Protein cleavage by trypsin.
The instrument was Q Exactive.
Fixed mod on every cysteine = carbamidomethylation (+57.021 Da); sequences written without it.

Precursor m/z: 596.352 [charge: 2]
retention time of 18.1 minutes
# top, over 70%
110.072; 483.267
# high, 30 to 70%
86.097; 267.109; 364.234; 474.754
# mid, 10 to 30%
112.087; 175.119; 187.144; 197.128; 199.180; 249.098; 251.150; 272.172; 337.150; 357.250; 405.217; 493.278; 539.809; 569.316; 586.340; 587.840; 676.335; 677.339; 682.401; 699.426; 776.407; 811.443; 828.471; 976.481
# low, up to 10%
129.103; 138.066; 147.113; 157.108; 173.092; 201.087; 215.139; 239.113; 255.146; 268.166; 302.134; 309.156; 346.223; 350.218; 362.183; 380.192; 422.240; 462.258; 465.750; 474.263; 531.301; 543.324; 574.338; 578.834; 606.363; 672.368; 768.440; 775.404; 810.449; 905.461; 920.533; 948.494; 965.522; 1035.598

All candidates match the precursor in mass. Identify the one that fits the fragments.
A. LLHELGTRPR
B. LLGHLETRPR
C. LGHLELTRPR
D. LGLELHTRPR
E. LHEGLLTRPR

A

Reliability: 0.99
Fragment matches: 110.07 (H immonium), 483.27 (y8^2+), 474.75 (y8-NH3^2+), 364.23 (b3), 86.10 (L/I immonium), 267.11 (internal-HE), 699.43 (y6), 587.84 (p-NH3^2+), 539.81 (y9^2+), 272.17 (y2), 811.44 (y7-NH3), 682.40 (y6-NH3), 493.28 (b4), 199.18 (a2), 828.47 (y7), 175.12 (y1), 586.34 (y5), 569.32 (y5-NH3), 112.09 (R-NH3 immonium), 249.10 (internal-HE-H2O), 251.15 (internal-LH), 346.22 (b3-H2O), 239.11 (internal-HE-CO), 965.52 (y8), 350.22 (y6^2+), 380.19 (internal-LHE), 157.11 (y1-H2O), 948.49 (y8-NH3), 606.36 (b5), 474.26 (y8-H2O^2+), 810.45 (y7-H2O), 255.15 (y2-NH3), 362.18 (internal-LHE-H2O), 920.53 (b8), 531.30 (y9-NH3^2+)